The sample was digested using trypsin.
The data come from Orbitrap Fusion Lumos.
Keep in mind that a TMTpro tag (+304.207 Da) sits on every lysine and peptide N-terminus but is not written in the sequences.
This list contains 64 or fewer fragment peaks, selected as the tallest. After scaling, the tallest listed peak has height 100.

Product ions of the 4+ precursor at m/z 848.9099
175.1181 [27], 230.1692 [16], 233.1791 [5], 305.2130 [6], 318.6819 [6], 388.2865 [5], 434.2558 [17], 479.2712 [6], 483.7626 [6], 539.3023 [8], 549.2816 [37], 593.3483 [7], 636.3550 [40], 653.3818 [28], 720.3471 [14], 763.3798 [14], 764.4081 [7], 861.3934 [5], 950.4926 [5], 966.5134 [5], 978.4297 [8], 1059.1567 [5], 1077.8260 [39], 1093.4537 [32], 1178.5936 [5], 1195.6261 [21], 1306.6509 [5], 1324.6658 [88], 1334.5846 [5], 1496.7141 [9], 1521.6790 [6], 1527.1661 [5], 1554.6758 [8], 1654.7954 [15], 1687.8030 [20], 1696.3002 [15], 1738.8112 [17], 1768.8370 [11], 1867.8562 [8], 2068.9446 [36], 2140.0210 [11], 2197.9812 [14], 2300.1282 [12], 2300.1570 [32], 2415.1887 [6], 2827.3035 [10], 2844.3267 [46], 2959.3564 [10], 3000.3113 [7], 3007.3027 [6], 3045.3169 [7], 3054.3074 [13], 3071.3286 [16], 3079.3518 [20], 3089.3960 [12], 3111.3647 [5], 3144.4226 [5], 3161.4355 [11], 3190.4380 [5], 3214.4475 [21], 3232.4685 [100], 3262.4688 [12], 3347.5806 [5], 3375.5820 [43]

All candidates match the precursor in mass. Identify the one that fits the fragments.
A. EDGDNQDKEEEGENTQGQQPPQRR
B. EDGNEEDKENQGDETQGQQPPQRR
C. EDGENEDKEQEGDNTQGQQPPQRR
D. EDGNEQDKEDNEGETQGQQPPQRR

B, peptide EDGNEEDKENQGDETQGQQPPQRR.

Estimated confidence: 99%
Fragment matches: 175.1181 (y1+); 653.3818 (y5+); 966.5134 (y8+); 483.7626 (y8++); 1195.6261 (y10+); 1324.6658 (y11+); 1496.7141 (y13+); 1738.8112 (y15+); 1867.8562 (y16+); 2300.1570 (y17+); 2415.1887 (y18+); 2844.3267 (y22+); 2959.3564 (y23+); 434.2558 (b1+); 549.2816 (b2+); 720.3471 (b4+); 978.4297 (b6+); 1093.4537 (b7+); 763.3798 (b8++); 1654.7954 (b9+); 1768.8370 (b10+); 2068.9446 (b13+); 2197.9812 (b14+); 539.3023 (y4-NH3+); 636.3550 (y5-NH3+); 318.6819 (y5-NH3++); 764.4081 (y6-NH3+); 1178.5936 (y10-NH3+); 1306.6509 (y11-H2O+); 861.3934 (y15-NH3++); 2827.3035 (y22-NH3+); 479.2712 (int PPQR); 305.2130 (cleaved tag)